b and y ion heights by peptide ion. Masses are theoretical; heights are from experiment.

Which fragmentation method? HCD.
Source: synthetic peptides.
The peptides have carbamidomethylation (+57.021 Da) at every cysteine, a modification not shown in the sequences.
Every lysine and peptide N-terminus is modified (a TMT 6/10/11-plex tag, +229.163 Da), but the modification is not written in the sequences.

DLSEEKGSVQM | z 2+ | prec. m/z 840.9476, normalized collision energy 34
150.06 , 3 (y1)
278.12 , 6 (y2)
345.20 , 100 (b1)
458.28 , 26 (b2)
545.31 , 18 (b3)
580.83 , 21 (b6^2+)
609.34 , 19 (b7^2+)
652.86 , 64 (b8^2+)
674.36 , 23 (b4)
702.39 , 33 (b9^2+)
766.42 , 38 (b10^2+)
803.40 , 21 (b5)
878.50 , 11 (y6)
1007.54 , 7 (y7)
1136.58 , 3 (y8)
1160.66 , 2 (b6)
1217.68 , 3 (b7)
1223.61 , 8 (y9)
1304.71 , 3 (b8)
1336.70 , 7 (y10)
1403.78 , 1 (b9)

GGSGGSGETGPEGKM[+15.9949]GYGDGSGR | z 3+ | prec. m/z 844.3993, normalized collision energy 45
175.12 , 18 (y1)
232.14 , 9 (y2)
287.19 , 10 (b1)
319.17 , 4 (y3)
344.21 , 8 (b2)
376.19 , 100 (y4)
431.25 , 9 (b3)
488.27 , 9 (b4)
491.22 , 4 (y5)
545.29 , 13 (b5)
548.24 , 6 (y6)
632.32 , 15 (b6)
689.34 , 20 (b7)
711.31 , 4 (y7)
768.33 , 16 (y8)
808.92 , 4 (b14^2+)
818.38 , 30 (b8)
919.43 , 12 (b9)
976.45 , 15 (b10)
1073.51 , 2 (b11)
1202.55 , 7 (b12)
1259.57 , 5 (b13)

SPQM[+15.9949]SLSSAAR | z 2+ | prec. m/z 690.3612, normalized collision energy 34
175.12 , 32 (y1)
246.16 , 3 (y2)
317.20 , 100 (b1)
404.23 , 7 (y4)
491.26 , 7 (y5)
532.26 , 24 (y10^2+)
542.31 , 7 (b3)
604.34 , 7 (y6)
691.37 , 19 (y7)
776.38 , 4 (b5)
838.41 , 3 (y8)
889.47 , 4 (b6)
966.47 , 1 (y9)
976.50 , 2 (b7)
1063.53 , 21 (b8)
1134.57 , 2 (b9)
1205.60 , 4 (b10)

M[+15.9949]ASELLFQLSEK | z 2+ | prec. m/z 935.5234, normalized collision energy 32
376.28 , 100 (y1)
377.21 , 50 (b1)
505.32 , 50 (y2)
592.35 , 100 (y3)
664.32 , 25 (b4)
705.43 , 75 (y4)
777.40 , 50 (b5)
833.49 , 75 (y5)
890.49 , 50 (b6)
980.56 , 100 (y6)
1093.65 , 75 (y7)
1165.61 , 25 (b8)
1206.73 , 50 (y8)
1422.80 , 25 (y10)
1493.84 , 50 (y11)

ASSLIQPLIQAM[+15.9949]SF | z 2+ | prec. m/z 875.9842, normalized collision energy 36
166.09 , 2 (y1)
253.12 , 4 (y2)
301.21 , 4 (b1)
388.24 , 3 (b2)
400.15 , 6 (y3)
471.19 , 2 (y4)
475.27 , 13 (b3)
588.36 , 47 (b4)
599.25 , 1 (y5)
701.44 , 51 (b5)
829.50 , 100 (b6)
922.47 , 2 (y8)
926.55 , 5 (b7)
1039.63 , 24 (b8)
1152.72 , 10 (b9)
1280.78 , 3 (b10)

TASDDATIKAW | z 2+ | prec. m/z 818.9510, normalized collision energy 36
205.10 , 2 (y1)
331.22 , 51 (b1)
402.26 , 31 (b2)
489.29 , 14 (b3)
604.31 , 62 (b4)
633.39 , 60 (y3)
681.39 , 70 (b9^2+)
716.91 , 31 (b10^2+)
719.34 , 100 (b5)
746.48 , 20 (y4)
790.38 , 32 (b6)
847.52 , 11 (y5)
891.43 , 51 (b7)
918.56 , 31 (y6)
1004.51 , 25 (b8)
1033.59 , 17 (y7)
1148.61 , 7 (y8)
1235.65 , 9 (y9)
1306.68 , 11 (y10)

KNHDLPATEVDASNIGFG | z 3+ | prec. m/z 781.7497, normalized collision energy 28
223.11 , 9 (y2)
280.13 , 3 (y3)
393.21 , 3 (y4)
477.28 , 7 (b4^2+)
533.82 , 10 (b5^2+)
587.43 , 1 (b1)
617.87 , 6 (b7^2+)
668.39 , 5 (b8^2+)
732.91 , 25 (b9^2+)
782.45 , 100 (b10^2+)
839.96 , 24 (b11^2+)
875.48 , 17 (b12^2+)
919.00 , 12 (b13^2+)
953.56 , 3 (b4)
976.02 , 32 (b14^2+)
1032.56 , 4 (b15^2+)
1061.07 , 9 (b16^2+)
1066.64 , 2 (b5)

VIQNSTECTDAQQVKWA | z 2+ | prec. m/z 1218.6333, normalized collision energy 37
329.24 , 100 (b1)
442.32 , 58 (b2)
570.38 , 46 (b3)
633.39 , 63 (y3)
684.42 , 26 (b4)
732.46 , 23 (y4)
771.46 , 18 (b5)
860.52 , 19 (y5)
872.50 , 11 (b6)
988.58 , 8 (y6)
1001.55 , 22 (b7)
1059.61 , 22 (y7)
1081.07 , 22 (b15^2+)
1161.58 , 7 (b8)
1174.11 , 4 (b16^2+)
1174.64 , 15 (y8)
1275.69 , 6 (y9)
1377.65 , 19 (b10)
1448.69 , 8 (b11)

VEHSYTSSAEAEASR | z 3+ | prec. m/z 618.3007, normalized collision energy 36
175.12 , 12 (y1)
262.15 , 4 (y2)
298.17 , 84 (b3^2+)
329.24 , 9 (b1)
333.19 , 43 (y3)
341.69 , 100 (b4^2+)
423.22 , 18 (b5^2+)
458.28 , 55 (b2)
462.23 , 11 (y4)
473.75 , 14 (b6^2+)
517.26 , 5 (b7^2+)
533.27 , 33 (y5)
560.78 , 2 (b8^2+)
595.34 , 26 (b3)
660.82 , 2 (b10^2+)
662.31 , 22 (y6)
682.37 , 17 (b4)
733.35 , 19 (y7)
820.38 , 22 (y8)
845.44 , 3 (b5)
907.41 , 31 (y9)
1008.46 , 24 (y10)
1171.52 , 5 (y11)
1258.55 , 2 (y12)

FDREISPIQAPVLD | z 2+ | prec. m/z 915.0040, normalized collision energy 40
247.13 , 27 (y2)
346.20 , 2 (y3)
377.24 , 9 (b1)
443.25 , 14 (y4)
492.27 , 20 (b2)
537.79 , 19 (b7^2+)
594.33 , 36 (b8^2+)
648.37 , 7 (b3)
658.36 , 100 (b9^2+)
693.88 , 26 (b10^2+)
742.41 , 6 (b11^2+)
777.41 , 9 (b4)
791.94 , 2 (b12^2+)
890.49 , 2 (b5)
977.53 , 8 (b6)
1074.58 , 3 (b7)
1187.66 , 14 (b8)
1315.72 , 8 (b9)
1386.76 , 4 (b10)